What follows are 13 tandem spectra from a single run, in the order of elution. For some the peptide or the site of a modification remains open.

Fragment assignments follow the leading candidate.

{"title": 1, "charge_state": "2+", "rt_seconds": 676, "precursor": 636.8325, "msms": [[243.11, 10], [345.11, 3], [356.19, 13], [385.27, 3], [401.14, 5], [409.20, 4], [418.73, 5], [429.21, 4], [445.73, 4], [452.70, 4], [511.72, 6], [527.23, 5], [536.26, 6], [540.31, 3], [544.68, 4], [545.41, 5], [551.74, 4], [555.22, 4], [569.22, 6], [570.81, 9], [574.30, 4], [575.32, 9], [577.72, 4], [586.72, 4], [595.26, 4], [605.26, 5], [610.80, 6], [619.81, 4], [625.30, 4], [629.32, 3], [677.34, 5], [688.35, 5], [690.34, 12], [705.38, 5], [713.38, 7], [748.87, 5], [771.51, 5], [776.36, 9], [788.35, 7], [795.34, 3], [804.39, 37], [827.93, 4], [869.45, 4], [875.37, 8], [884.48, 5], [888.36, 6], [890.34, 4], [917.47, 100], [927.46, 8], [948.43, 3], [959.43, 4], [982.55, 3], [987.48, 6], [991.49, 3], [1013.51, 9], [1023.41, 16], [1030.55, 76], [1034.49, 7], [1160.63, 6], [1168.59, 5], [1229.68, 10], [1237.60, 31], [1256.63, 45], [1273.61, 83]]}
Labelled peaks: 575.32 [y6] | 690.34 [y7] | 804.39 [y8] | 917.47 [y9] | 1030.55 [y10] | 243.11 [b2] | 356.19 [b3] | 1013.51 [y10-NH3] | 570.81 [y11-H2O^2]
Top hit: NQILNDGGSVQK
Probability correct: 0.90
Calculated mass: 1271.6470 Da | Mass error: +2.7 ppm | Precursor neutral mass: 1271.650 Da

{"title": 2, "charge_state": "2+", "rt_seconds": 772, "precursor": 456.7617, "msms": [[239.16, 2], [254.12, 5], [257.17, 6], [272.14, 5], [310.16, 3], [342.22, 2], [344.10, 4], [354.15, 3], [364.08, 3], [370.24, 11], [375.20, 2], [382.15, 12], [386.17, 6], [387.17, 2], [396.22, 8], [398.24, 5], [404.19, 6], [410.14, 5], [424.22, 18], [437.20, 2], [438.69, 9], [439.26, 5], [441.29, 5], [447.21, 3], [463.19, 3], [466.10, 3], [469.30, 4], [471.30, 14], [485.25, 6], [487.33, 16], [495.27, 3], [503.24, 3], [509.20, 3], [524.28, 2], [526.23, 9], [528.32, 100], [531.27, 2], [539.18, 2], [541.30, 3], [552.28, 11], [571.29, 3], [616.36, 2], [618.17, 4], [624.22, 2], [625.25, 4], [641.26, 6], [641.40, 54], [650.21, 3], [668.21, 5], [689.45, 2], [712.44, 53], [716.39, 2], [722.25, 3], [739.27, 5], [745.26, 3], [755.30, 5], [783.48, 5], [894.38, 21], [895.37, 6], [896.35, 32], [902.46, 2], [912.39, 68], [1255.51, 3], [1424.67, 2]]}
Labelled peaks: 471.30 [y5] | 528.32 [y6] | 641.40 [y7] | 712.44 [y8] | 783.48 [y9] | 254.12 [b3-H2O] | 424.22 [b5-H2O] | 552.28 [b7-H2O]
Top hit: EAALGAGVPK
Probability correct: 0.99
Calculated mass: 911.5076 Da | Mass error: +1.3 ppm | Precursor neutral mass: 911.509 Da

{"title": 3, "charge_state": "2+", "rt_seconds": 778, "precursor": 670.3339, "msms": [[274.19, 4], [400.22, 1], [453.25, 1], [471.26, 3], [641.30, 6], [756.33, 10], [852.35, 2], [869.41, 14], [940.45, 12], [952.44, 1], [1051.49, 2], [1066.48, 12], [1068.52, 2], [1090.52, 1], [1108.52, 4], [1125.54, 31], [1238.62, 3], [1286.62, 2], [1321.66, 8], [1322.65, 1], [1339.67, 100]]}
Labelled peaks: 274.19 [y2] | 641.30 [y5] | 756.33 [y6] | 869.41 [y7] | 940.45 [y8] | 1068.52 [y9] | 1125.54 [y10] | 1238.62 [y11] | 400.22 [b4] | 471.26 [b5] | 1066.48 [b10] | 1051.49 [y9-NH3] | 1108.52 [y10-NH3] | 453.25 [b5-H2O] | 1339.67 [prec]
Top hit: TLGQALDHDDVR
Probability correct: 0.99
Calculated mass: 1338.6528 Da | Mass error: +0.3 ppm | Precursor neutral mass: 1338.653 Da

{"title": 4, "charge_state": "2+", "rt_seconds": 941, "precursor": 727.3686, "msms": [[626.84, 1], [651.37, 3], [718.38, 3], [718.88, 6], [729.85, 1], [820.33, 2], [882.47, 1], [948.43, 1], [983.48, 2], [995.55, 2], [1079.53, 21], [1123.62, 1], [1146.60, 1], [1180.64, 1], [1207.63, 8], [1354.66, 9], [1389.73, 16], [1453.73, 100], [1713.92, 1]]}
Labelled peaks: 651.37 [y5] | 1079.53 [y9] | 1207.63 [y10] | 1354.66 [y11] | 1453.73 [prec]
Top hit: VM(ox)KPTDDVEYLK
Probability correct: 0.90
Calculated mass: 1452.7170 Da | Mass error: +3.9 ppm | Precursor neutral mass: 1452.723 Da

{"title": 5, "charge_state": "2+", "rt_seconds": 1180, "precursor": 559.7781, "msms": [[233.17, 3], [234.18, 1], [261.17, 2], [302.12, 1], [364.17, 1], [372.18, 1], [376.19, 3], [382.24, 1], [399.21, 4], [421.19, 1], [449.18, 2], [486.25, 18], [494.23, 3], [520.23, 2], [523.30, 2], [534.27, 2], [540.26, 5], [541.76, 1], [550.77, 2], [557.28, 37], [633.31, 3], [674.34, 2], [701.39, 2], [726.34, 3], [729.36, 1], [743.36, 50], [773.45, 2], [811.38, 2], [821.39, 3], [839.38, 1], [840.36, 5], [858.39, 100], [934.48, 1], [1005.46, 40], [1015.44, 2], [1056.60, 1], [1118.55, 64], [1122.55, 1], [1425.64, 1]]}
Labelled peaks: 399.21 [y3] | 486.25 [y4] | 557.28 [y5] | 743.36 [y6] | 372.18 [y6^2] | 858.39 [y7] | 1005.46 [y8] | 261.17 [b2] | 376.19 [b3] | 633.31 [b5] | 540.26 [y5-NH3] | 726.34 [y6-NH3] | 494.23 [y8-H2O^2] | 839.38 [b7-H2O] | 233.17 [a2] | 550.77 [prec-H2O^2] | 1118.55 [prec] | 449.18 [int(FDW)] | 520.23 [int(FDWA)]
Top hit: LFDWASHSR
Probability correct: 0.99
Calculated mass: 1117.5305 Da | Mass error: +10.0 ppm | Precursor neutral mass: 1117.542 Da

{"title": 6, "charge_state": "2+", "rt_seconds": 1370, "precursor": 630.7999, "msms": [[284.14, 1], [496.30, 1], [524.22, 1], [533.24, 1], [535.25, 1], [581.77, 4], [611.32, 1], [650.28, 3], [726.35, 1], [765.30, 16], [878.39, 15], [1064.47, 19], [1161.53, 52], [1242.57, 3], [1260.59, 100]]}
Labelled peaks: 535.25 [y5] | 650.28 [y6] | 765.30 [y7] | 878.39 [y8] | 1064.47 [y9] | 1161.53 [y10] | 496.30 [b4] | 611.32 [b5] | 726.35 [b6] | 524.22 [y9-NH3^2] | 1260.59 [prec]
Top hit: VPWIDDEGSSR
Probability correct: 0.99
Calculated mass: 1259.5782 Da | Mass error: +5.6 ppm | Precursor neutral mass: 1259.585 Da

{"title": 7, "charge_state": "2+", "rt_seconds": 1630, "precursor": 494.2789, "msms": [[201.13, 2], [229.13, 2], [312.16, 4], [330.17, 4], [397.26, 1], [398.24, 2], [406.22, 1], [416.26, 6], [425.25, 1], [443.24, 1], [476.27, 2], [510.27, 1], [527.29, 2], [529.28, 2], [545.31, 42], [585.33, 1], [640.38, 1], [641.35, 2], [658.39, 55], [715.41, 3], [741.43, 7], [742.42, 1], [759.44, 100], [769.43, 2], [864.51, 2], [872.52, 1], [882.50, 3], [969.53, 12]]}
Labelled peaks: 416.26 [y3] | 545.31 [y4] | 658.39 [y5] | 759.44 [y6] | 872.52 [y7] | 330.17 [b3] | 527.29 [y4-H2O] | 640.38 [y5-H2O] | 741.43 [y6-H2O] | 742.42 [y6-NH3] | 312.16 [b3-H2O] | 201.13 [a2]
Top hit: DLTLEQLR
Probability correct: 0.99
Calculated mass: 986.5397 Da | Mass error: +3.6 ppm | Precursor neutral mass: 986.543 Da

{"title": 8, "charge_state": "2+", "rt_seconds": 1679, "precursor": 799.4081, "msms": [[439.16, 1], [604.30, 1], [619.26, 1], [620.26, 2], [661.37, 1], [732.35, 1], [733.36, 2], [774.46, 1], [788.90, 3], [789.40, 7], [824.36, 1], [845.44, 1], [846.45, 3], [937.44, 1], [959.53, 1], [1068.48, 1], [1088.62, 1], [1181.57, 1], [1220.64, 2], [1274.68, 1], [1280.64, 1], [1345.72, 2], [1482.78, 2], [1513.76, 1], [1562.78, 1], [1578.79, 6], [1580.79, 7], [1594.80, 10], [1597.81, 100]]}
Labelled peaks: 661.37 [y6] | 774.46 [y7] | 1088.62 [y10] | 1274.68 [y12] | 1345.72 [y13] | 1482.78 [y14] | 439.16 [b4] | 824.36 [b8] | 937.44 [b9] | 1068.48 [b10] | 1181.57 [b11] | 1280.64 [b12] | 1597.81 [prec]
Top hit: DHADANTVIMLVGNK
Probability correct: 0.90
Calculated mass: 1596.7930 Da | Mass error: +5.4 ppm | Precursor neutral mass: 1596.802 Da

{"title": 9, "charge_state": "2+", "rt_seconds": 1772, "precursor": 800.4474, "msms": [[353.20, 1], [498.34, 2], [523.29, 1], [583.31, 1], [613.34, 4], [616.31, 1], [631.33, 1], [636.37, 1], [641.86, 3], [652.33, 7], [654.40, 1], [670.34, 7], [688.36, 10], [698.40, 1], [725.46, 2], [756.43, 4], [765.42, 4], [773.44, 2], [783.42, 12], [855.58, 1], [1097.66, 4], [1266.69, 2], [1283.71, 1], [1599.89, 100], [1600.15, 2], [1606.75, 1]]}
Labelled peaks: 498.34 [y4] | 725.46 [y6] | 641.86 [y11^2] | 698.40 [y12^2] | 1599.89 [prec]
Top hit: GFLGEQDKLNPILR
Probability correct: 0.90
Calculated mass: 1598.8780 Da | Mass error: +1.4 ppm | Precursor neutral mass: 1598.880 Da

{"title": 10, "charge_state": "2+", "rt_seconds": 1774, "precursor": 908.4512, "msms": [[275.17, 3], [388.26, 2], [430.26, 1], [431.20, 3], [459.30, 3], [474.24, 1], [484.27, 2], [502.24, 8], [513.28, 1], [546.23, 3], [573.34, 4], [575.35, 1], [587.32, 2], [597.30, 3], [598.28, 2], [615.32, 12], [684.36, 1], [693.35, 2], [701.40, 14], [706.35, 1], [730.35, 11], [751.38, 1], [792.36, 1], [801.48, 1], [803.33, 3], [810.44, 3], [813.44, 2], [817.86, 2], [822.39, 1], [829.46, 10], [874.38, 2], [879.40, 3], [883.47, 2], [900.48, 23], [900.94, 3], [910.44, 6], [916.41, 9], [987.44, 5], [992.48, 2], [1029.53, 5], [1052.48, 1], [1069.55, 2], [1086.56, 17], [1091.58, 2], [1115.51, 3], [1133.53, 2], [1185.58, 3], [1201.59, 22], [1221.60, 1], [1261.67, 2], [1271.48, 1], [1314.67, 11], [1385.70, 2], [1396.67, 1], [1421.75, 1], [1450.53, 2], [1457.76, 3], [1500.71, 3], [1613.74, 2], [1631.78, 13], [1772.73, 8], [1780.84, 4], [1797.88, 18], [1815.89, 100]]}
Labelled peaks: 275.17 [y2] | 388.26 [y3] | 459.30 [y4] | 573.34 [y5] | 701.40 [y6] | 829.46 [y7] | 900.48 [y8] | 1029.53 [y9] | 1086.56 [y10] | 1201.59 [y11] | 1314.67 [y12] | 1385.70 [y13] | 693.35 [y13^2] | 1500.71 [y14] | 1631.78 [y15] | 431.20 [b4] | 502.24 [b5] | 615.32 [b6] | 730.35 [b7] | 916.41 [b9] | 987.44 [b10] | 1115.51 [b11] | 684.36 [y6-NH3] | 883.47 [y8-NH3] | 1069.55 [y10-NH3] | 1613.74 [y15-H2O] | 597.30 [b6-H2O] | 474.24 [a5] | 587.32 [a6]
Top hit: ALMDALDGEAQQNALQK
Probability correct: 0.99
Calculated mass: 1814.8833 Da | Mass error: +2.5 ppm | Precursor neutral mass: 1814.888 Da

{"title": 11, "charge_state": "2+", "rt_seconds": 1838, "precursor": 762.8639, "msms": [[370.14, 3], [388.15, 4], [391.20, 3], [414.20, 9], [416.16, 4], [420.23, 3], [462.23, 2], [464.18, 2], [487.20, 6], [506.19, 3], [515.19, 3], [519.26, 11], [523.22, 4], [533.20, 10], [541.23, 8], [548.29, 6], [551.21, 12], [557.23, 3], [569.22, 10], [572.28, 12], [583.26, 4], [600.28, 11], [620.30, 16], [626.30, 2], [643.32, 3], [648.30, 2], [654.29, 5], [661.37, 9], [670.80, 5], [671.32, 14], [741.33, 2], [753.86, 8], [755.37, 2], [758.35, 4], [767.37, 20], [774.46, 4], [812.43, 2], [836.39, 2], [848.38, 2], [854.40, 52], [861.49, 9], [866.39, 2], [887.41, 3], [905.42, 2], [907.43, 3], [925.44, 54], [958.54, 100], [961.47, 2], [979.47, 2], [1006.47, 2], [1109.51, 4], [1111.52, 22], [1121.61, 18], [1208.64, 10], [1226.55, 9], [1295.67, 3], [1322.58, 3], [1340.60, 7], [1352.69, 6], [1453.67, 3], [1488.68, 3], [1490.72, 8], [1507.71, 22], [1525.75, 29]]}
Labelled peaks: 391.20 [y3] | 462.23 [y4] | 519.26 [y5] | 620.30 [y6] | 767.37 [y7] | 854.40 [y8] | 925.44 [y9] | 1111.52 [y10] | 1226.55 [y11] | 1340.60 [y12] | 670.80 [y12^2] | 1453.67 [y13] | 414.20 [b4] | 600.28 [b5] | 671.32 [b6] | 758.35 [b7] | 905.42 [b8] | 1006.47 [b9] | 836.39 [y8-H2O] | 907.43 [y9-H2O] | 1322.58 [y12-H2O] | 583.26 [b5-NH3] | 654.29 [b6-NH3] | 887.41 [b8-H2O] | 572.28 [a5] | 643.32 [a6] | 753.86 [prec-H2O^2] | 416.16 [int(NDW)] | 487.20 [int(NDWA)]
Top hit: ALNDWASFTGATDR
Probability correct: 0.99
Calculated mass: 1523.7005 Da | Mass error: +8.4 ppm | Precursor neutral mass: 1523.713 Da

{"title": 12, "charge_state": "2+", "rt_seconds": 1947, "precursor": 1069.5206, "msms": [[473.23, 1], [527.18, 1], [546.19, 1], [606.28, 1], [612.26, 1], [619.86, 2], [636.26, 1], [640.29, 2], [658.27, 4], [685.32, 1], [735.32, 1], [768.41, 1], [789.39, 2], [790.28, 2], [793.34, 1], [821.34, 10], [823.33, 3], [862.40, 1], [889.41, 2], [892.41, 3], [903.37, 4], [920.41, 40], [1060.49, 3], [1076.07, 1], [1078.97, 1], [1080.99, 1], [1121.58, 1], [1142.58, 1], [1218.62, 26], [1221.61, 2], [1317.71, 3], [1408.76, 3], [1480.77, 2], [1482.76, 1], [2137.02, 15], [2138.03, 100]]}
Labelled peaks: 1121.58 [y11] | 1218.62 [y12] | 1317.71 [y13] | 1480.77 [y14] | 658.27 [b6] | 821.34 [b7] | 920.41 [b8] | 527.18 [b5-H2O] | 903.37 [b8-NH3] | 793.34 [a7] | 892.41 [a8] | 1060.49 [prec-H2O^2] | 2138.03 [prec]
Top hit: GQEDDIYVPETIDLSGTASK
Probability correct: 0.60
Precursor neutral mass: 2137.027 Da

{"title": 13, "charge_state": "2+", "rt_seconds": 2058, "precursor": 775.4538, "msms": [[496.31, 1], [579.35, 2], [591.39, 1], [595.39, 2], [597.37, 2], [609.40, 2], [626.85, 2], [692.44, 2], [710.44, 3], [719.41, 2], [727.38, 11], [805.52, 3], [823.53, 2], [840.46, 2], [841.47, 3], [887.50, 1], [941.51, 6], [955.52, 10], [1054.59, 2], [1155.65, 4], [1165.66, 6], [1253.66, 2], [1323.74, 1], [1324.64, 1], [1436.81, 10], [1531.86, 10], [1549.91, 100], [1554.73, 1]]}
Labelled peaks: 955.52 [y9] | 1165.66 [y11] | 626.85 [y12^2] | 1323.74 [y13] | 1436.81 [y14] | 595.39 [b6] | 692.44 [b7] | 840.46 [y8-H2O] | 1549.91 [prec]
Top hit: LLASPLPEAEAGILR
Probability correct: 0.90
Calculated mass: 1548.8875 Da | Mass error: +3.5 ppm | Precursor neutral mass: 1548.893 Da

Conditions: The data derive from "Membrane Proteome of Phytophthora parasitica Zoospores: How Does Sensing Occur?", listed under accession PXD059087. Material from Phytophthora nicotianae was analysed. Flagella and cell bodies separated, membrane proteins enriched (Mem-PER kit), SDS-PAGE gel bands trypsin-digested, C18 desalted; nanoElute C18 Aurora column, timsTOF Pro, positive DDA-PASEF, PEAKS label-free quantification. Sample details: material: zoospore flagella membrane fraction; time: zoospore stage; medium: V8 liquid medium, then 2% water agar for 7 days, zoospores released in water; extract: membrane-enriched (Mem-PER), SDS-PAGE gel band in-gel tryptic digest. Proteins were cut into peptides with trypsin. Tandem mass spectra were obtained on timsTOF Pro.